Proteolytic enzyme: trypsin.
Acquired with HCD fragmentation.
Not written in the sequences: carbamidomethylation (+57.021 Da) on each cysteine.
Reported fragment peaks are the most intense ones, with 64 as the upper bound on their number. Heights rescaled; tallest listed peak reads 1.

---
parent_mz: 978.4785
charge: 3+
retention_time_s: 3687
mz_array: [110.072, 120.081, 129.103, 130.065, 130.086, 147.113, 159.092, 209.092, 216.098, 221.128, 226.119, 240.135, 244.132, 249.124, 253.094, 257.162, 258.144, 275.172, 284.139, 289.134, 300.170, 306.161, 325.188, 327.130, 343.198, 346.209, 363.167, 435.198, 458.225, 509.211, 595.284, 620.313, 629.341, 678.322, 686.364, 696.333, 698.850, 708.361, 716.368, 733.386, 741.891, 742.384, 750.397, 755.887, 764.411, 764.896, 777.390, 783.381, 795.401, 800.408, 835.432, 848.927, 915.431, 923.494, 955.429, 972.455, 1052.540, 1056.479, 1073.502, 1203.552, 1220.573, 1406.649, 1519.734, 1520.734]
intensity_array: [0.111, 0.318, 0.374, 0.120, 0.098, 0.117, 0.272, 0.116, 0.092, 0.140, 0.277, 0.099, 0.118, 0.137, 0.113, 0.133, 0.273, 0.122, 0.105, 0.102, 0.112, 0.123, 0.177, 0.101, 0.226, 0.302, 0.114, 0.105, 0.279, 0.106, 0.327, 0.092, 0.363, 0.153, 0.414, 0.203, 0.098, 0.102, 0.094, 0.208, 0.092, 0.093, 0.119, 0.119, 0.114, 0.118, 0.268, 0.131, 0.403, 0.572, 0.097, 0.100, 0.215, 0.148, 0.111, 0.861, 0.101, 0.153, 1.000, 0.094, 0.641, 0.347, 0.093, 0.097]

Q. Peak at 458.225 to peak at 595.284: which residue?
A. Measured gap 137.059 versus residue mass 137.059: a match to histidine (H).

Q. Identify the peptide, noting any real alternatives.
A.
1. DKVDHTVKENTFLWFTGDNGPWAQK, probability 99%

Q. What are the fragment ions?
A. y1 at 147.113, y2 at 275.172, y3 at 346.209, y5 at 629.341, y6 at 686.364, y7 at 800.408, y8 at 915.431, y9 at 972.455, y10 at 1073.502, y11 at 1220.573, y12 at 1406.649, y13 at 1519.734, b2 at 244.132, b3 at 343.198, b4 at 458.225, b5 at 595.284, b6 at 696.333, b7 at 795.401, b8 at 923.494, b9 at 1052.540, y1-H2O at 129.103, y1-NH3 at 130.086, y2-H2O at 257.162, y2-NH3 at 258.144, y7-NH3 at 783.381, y9-NH3 at 955.429, y10-NH3 at 1056.479, y11-NH3 at 1203.552, b2-H2O at 226.119, b3-H2O at 325.188, b6-H2O at 678.322, b7-H2O at 777.390, b12-H2O^2+ at 698.850, b13-NH3^2+ at 755.887, b14-NH3^2+ at 848.927, int(NT) at 216.098, int(TF-CO) at 221.128, int(TF) at 249.124, int(DH) at 253.094, int(PW) at 284.139, int(LW) at 300.170, int(NTF) at 363.167, imm H at 110.072, imm F at 120.081, imm W at 159.092, y13 13C at 1520.734

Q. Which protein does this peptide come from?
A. Arylsulfatase G (ARSG, Q96EG1), residues 285 to 309.